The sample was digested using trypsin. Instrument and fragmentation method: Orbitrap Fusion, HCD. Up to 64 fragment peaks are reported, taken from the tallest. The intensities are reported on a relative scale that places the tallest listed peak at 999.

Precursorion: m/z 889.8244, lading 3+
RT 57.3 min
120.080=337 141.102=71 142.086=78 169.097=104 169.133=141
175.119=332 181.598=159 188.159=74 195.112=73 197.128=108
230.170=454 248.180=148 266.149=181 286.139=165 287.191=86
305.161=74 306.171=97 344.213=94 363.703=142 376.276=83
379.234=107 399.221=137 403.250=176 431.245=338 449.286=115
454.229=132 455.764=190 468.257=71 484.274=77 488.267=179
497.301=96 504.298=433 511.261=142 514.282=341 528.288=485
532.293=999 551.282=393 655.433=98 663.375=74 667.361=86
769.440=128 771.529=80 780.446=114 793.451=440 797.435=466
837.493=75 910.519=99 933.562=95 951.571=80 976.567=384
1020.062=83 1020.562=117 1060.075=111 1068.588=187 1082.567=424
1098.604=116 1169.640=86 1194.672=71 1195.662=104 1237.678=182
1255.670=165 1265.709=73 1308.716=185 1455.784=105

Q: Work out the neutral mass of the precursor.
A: 2666.451 Da = 3 × (m/z − 1.00728).

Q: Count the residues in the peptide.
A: The peptide has 25 residues.

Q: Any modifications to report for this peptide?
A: Yes. The peptide carries the following: a TMT 6/10/11-plex tag on the N-terminus.

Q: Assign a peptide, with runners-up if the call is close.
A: [+229.1629]-GGSTPPALGDLFAGGFPVLRPAGQR (almost certain, 99%)

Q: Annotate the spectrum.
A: b4 (532.293), y5 (528.288), b7 (797.435), cleaved tag (230.170), y15(2+) (793.451), a4 (504.298), b10 (1082.567), int(PPALGD) (551.282), y9-NH3 (976.567), b4-H2O (514.282), b3 (431.245), immonium F (120.080), y1 (175.119), y21(2+) (1068.588), y13-NH3 (1308.716), y12-NH3 (1237.678), int(PPA) (266.149), a3 (403.250), int(STP) (286.139), y5-NH3 (511.261), int(PV-CO) (169.133), int(LGDL) (399.221), int(PALGD) (454.229), a7 (769.440), y20(2+) isotope (1020.562), y7-NH3 (780.446), y21-NH3(2+) (1060.075), int(PV) (197.128), int(PPAL) (379.234), y14-NH3 (1455.784), int(PA) (169.097), b8 (910.519), y9(2+) (497.301), b2 (344.213), y6-NH3 (667.361), b1 (287.191), y20(2+) (1020.062), y13(2+) (663.375), int(PP) (195.112), int(PA-CO) (141.102)